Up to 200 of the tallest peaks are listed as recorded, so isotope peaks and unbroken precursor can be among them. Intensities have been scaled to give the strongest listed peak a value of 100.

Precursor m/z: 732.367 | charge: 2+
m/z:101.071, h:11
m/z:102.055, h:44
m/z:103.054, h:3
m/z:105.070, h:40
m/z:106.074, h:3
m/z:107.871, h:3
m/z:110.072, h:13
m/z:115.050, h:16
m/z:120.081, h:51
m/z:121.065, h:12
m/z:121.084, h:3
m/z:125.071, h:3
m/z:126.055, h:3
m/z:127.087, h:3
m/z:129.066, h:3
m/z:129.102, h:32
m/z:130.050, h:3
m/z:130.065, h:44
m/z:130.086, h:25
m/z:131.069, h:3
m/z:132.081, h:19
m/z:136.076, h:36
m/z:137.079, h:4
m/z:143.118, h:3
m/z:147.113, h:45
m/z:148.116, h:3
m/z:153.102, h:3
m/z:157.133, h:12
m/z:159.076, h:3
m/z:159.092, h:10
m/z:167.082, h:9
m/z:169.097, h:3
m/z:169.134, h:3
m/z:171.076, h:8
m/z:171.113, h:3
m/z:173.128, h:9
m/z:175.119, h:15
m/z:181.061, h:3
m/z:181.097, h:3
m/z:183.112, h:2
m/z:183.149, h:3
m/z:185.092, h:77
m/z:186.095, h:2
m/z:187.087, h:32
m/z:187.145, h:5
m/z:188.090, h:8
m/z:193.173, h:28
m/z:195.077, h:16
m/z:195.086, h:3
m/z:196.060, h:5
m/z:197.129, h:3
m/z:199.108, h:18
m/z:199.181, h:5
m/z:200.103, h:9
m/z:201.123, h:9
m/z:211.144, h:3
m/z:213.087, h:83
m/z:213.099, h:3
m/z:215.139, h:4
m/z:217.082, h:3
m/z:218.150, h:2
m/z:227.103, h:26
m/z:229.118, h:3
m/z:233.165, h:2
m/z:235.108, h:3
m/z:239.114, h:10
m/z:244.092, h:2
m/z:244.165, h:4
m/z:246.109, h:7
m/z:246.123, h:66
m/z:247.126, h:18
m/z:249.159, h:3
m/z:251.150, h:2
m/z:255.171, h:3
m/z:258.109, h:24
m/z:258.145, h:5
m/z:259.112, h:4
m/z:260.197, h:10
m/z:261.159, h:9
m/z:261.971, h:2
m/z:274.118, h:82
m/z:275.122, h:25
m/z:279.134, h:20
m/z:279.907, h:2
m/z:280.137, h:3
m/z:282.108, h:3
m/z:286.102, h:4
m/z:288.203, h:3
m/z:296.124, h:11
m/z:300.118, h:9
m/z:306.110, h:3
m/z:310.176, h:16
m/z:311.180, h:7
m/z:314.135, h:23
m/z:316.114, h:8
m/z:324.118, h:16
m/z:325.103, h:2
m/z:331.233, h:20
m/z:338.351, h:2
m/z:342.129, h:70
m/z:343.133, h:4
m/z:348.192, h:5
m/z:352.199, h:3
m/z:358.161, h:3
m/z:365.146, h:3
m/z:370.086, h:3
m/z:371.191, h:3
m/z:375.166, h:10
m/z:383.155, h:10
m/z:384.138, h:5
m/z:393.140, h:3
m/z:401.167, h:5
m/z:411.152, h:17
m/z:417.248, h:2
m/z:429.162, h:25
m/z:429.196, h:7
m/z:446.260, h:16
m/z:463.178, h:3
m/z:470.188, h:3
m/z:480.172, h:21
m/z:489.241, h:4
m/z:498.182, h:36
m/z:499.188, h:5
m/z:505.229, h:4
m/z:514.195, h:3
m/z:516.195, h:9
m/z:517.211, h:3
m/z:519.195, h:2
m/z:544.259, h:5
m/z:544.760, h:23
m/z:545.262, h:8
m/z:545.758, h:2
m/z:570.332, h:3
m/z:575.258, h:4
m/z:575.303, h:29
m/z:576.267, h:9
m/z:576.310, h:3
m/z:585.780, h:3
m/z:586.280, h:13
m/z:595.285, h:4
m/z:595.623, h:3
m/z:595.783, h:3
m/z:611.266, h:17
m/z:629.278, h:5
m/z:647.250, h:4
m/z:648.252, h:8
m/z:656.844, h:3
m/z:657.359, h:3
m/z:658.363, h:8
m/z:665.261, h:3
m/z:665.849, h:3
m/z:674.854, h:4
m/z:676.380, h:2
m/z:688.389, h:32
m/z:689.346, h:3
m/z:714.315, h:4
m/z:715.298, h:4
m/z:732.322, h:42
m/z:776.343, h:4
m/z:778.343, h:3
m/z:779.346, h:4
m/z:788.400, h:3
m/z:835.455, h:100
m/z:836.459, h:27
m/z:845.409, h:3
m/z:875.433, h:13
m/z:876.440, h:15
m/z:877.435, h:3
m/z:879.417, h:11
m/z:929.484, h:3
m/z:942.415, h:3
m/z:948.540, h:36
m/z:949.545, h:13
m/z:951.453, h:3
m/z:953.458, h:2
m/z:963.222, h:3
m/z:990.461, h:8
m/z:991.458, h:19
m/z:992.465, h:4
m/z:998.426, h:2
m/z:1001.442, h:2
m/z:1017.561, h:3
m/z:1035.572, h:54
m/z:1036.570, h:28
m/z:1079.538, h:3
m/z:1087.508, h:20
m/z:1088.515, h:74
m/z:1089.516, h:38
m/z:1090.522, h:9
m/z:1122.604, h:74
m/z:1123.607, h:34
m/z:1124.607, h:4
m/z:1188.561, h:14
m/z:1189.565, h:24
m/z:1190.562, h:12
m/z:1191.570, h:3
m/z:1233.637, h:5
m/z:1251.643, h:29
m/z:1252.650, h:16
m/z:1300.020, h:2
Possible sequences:
1) DPESSIFIEDAIK [0.99]
Modifications: none
Theoretical neutral mass: 1462.7191 Da
Species: Homo sapiens
Neutral mass: 1462.719 Da
Stretches of unproven order: none
Marked peaks: 102.055 is immonium E, 120.081 is immonium F, 121.084 is immonium F 13C, 129.102 is y1-18, 130.086 is y1-17, 147.113 is y1, 148.116 is y1 13C, 173.128 is int(SI-28), 183.112 is int(SI-18), 185.092 is a2, 186.095 is a2 13C, 195.077 is b2-18, 199.108 is int(PE-28), 201.123 is int(SI), 213.087 is b2, 217.082 is int(ES), 227.103 is int(PE), 233.165 is int(IF-28), 260.197 is y2, 261.159 is int(IF), 314.135 is a3, 316.114 is int(EDA), 324.118 is b3-18, 331.233 is y3, 342.129 is b3, 343.133 is b3 13C, 348.192 is int(SIF), 358.161 is int(IED), 401.167 is a4, 411.152 is b4-18, 429.162 is b4, 429.196 is int(IEDA), 446.260 is y4, 498.182 is b5-18, 499.188 is b5-18 13C, 505.229 is int(FIED), 516.195 is b5, 575.303 is y5, 576.310 is y5 13C, 611.266 is b6-18, 629.278 is b6, 665.849 is y12-18^2, 674.854 is y12^2, 688.389 is y6, 776.343 is b7, 835.455 is y7, 836.459 is y7 13C, 948.540 is y8, 949.545 is y8 13C, 1017.561 is y9-18, 1035.572 is y9, 1036.570 is y9 13C, 1122.604 is y10, 1123.607 is y10 13C, 1124.607 is y10 13C2, 1233.637 is y11-18, 1251.643 is y11, 1252.650 is y11 13C

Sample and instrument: Sample species: Homo sapiens. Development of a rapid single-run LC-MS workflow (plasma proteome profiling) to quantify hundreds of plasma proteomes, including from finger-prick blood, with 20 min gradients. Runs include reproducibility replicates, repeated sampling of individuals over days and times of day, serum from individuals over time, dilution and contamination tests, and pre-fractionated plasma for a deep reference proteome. The sample: extract: depleted plasma, basic reversed-phase peptide fraction; fraction: 4. Ions fragmented via HCD.